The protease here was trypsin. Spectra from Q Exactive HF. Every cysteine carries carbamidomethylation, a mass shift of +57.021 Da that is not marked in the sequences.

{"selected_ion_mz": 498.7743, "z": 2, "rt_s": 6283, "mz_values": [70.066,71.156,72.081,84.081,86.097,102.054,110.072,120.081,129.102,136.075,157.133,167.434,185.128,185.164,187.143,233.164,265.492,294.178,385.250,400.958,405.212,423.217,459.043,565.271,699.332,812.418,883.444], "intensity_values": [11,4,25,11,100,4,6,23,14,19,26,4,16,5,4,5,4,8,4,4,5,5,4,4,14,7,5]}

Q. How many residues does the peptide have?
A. 8 residues.

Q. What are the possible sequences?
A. LALFEEFK
Assignment confidence: 99%

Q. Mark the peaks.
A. y2 at 294.178; y3 at 423.217; y5 at 699.332; y6 at 812.418; y7 at 883.444; b2 at 185.128; y1-H2O at 129.102; y3-H2O at 405.212; a2 at 157.133; imm(K-NH3) at 84.081; imm(L/I) at 86.097; imm(E) at 102.054; imm(F) at 120.081